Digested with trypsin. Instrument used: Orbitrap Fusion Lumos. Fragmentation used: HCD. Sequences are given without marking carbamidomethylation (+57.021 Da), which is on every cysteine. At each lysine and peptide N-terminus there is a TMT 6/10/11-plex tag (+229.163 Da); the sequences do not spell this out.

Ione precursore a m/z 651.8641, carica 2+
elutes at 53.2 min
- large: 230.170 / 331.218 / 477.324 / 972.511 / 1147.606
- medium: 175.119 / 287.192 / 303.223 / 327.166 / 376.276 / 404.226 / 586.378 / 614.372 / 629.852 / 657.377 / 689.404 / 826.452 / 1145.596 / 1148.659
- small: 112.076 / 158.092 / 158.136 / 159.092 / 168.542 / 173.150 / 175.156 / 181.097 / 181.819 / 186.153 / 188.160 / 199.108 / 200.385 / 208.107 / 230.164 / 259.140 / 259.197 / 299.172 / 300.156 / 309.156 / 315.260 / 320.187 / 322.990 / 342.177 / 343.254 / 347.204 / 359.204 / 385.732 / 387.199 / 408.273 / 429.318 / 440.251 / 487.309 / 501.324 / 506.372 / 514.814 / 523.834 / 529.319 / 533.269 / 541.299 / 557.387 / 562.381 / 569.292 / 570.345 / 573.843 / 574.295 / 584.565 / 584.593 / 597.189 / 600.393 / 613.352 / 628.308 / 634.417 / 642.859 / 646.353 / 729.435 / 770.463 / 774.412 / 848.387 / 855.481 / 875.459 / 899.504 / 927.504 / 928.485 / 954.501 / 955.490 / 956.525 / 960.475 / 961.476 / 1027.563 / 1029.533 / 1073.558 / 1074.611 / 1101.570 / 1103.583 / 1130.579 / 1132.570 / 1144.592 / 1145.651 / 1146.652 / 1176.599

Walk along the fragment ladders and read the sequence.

Precursor at m/z 651.8641 and 2+, hence neutral mass 1301.714 Da.

y series | from C-terminus | start H2O + H+ (19.018):
y1 175.119: +156.101 = R
y3 347.204: +172.085 = a gap that fits A + T (order open)
y4 404.226: +57.022 = G
y5 533.269: +129.043 = E
y6 646.353: +113.084 = L/I
y7 774.412: +128.059 = Q
y8 875.459: +101.047 = T
y9 972.511: +97.052 = P
Last y -> MH+ (whole peptide): 330.21 = T with the terminal +229.16

The b series is read from the N-terminus and starts from a proton (1.007):
b1 331.218: +330.211 = T with the terminal +229.16
b3 529.319: +198.101 = a gap that fits P + T (order open)
b4 657.377: +128.058 = Q
b5 770.463: +113.086 = L/I
b6 899.504: +129.041 = E
b7 956.525: +57.021 = G
b8 1027.563: +71.038 = A
From the final b ion to the full peptide (MH+, water subtracted): 257.15 = a gap that fits R + T (order open)

Between the cleavages of b 1027.563 and y 175.119, by the precursor mass: 101.05 = T

Peptide matched to the spectrum: TPTQLEGATR, computed mass 1301.714 Da. The masses do not tell L from I, so that choice is not read from the ladders.

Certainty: secure, 99%
Annotation: y1-NH3 at 158.092 | y1 at 175.119 | tag ion at 230.170 | y2-NH3 at 259.140 | int(LEG) at 300.156 | a1 at 303.223 | int(PTQ-H2O) at 309.156 | int(PTQ) at 327.166 | b1 at 331.218 | y3 at 347.204 | y4-NH3 at 387.199 | y4 at 404.226 | int(PTQL) at 440.251 | a3 at 501.324 | b3 at 529.319 | y5 at 533.269 | int(PTQLE) at 569.292 | prec-H2O²⁺ at 642.859 | y6 at 646.353 | b4 at 657.377 | b5 at 770.463 | y7 at 774.412 | y8 at 875.459 | b6 at 899.504 | y9-H2O at 954.501 | y9-NH3 at 955.490 | b7 at 956.525 | y9 at 972.511 | b8 at 1027.563